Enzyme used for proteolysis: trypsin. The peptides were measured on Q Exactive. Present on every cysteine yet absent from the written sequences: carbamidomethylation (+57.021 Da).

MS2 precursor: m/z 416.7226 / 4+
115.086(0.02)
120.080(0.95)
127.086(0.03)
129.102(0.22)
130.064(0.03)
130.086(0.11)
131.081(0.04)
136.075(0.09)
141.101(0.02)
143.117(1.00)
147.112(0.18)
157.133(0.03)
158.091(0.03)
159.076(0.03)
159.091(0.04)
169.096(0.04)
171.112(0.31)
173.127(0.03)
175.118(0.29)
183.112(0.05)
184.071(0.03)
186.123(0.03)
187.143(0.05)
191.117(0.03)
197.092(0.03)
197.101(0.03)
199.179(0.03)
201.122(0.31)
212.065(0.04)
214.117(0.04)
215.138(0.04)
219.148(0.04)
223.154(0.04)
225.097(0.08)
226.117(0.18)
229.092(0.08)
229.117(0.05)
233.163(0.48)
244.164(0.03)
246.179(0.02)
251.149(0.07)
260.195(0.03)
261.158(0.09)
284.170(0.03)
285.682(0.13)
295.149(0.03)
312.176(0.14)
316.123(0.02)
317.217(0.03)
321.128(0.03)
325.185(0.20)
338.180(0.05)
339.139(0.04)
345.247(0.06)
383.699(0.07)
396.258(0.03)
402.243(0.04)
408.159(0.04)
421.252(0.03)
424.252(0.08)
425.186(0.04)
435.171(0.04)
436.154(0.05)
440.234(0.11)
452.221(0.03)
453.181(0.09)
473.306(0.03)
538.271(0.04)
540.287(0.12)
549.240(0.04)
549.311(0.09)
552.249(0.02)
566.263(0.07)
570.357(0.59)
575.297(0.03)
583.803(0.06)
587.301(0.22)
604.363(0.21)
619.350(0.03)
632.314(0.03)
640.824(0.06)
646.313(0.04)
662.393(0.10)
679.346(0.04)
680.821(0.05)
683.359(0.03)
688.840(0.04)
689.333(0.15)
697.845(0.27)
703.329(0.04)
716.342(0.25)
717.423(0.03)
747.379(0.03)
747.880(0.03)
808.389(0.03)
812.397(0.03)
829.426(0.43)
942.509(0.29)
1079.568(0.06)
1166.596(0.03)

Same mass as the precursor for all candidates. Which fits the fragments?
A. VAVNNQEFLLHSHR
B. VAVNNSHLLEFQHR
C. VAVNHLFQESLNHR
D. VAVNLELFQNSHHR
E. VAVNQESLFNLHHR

Option B, VAVNNSHLLEFQHR.

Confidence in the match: high
Interpreted peaks:
- imm(F), 120.080
- a2, 143.117
- y1-NH3, 158.091
- b2, 171.112
- y1, 175.118
- int. VN-CO, 186.123
- int. SH-CO, 197.101
- int. VN, 214.117
- int. HL-CO, 223.154
- int. SH, 225.097
- int. NN, 229.092
- int. HL, 251.149
- y2-NH3, 295.149
- y2, 312.176
- int. NNS, 316.123
- int. NSH-H2O, 321.128
- int. SHL, 338.180
- int. NSH, 339.139
- y3, 440.234
- int. NSHL, 452.221
- int. NNSH, 453.181
- y8++, 540.287
- y9++, 583.803
- y4, 587.301
- y10-NH3++, 632.314
- y10++, 640.824
- y11-H2O++, 688.840
- y11-NH3++, 689.333
- y11++, 697.845
- y5, 716.342
- y12++, 747.379
- y12++ iso1, 747.880
- y6-NH3, 812.397
- y6, 829.426
- y7, 942.509
- y8, 1079.568
- y9, 1166.596